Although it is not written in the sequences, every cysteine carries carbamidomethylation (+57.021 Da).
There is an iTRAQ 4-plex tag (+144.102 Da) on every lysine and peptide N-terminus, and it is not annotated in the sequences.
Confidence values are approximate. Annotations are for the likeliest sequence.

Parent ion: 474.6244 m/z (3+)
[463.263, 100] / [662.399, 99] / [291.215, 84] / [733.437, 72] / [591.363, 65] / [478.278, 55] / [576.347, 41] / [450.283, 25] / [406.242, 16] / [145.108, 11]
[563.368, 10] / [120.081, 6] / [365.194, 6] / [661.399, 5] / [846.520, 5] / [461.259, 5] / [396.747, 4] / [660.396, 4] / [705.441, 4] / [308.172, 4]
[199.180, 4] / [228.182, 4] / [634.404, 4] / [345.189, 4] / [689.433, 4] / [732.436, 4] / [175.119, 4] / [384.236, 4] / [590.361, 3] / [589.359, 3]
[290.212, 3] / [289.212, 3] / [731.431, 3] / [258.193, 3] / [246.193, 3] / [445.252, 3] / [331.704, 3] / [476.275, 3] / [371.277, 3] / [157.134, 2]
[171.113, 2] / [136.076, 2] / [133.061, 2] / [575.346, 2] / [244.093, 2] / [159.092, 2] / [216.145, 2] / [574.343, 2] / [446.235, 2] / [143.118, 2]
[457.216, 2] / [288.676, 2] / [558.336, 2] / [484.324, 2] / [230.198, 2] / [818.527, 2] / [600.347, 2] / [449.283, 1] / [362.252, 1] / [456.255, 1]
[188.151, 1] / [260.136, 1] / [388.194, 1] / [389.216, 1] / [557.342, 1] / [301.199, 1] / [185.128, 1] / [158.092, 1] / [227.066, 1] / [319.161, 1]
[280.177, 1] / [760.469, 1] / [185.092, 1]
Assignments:
  291.215 y1+ +K
  406.242 y2+ +D
  463.263 y3+ +G
  576.347 y4+ +L
  288.676 y4++
  689.433 y5+ +I
  760.469 y6+ +A
  308.172 b1+ +Y
  365.194 b2+ +G
  478.278 b3+ +L
  591.363 b4+ +L
  662.399 b5+ +A
  733.437 b6+ +A
  846.520 b7+ +I
  389.216 y2-NH3+
  445.252 y3-H2O+
  446.235 y3-NH3+
  558.336 y4-H2O+
  280.177 a1+
  450.283 a3+
  563.368 a4+
  634.404 a5+
  705.441 a6+
  818.527 a7+
  143.118 int. GL-CO
  157.134 int. LA-CO
  171.113 int. GL
  185.128 int. LA
  136.076 Y immonium
  145.108 whole tag
Suggested sequence: YGLLAAILGDK (0.99)
Mods: only the fixed ones; Chemical formula: C61[13C]6H112N14[15N]2O17; Theoretical neutral mass: 1420.8533 Da; Precursor error: -1.4 ppm; Intensity explained: 85%; Species: Mus musculus; Measured neutral mass: 1420.851 Da; Residues whose order the peaks leave open: none

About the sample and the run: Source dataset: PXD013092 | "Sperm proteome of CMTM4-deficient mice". The sample material stems from Mus musculus. Proteins were digested with trypsin. Instrument used: Q Exactive.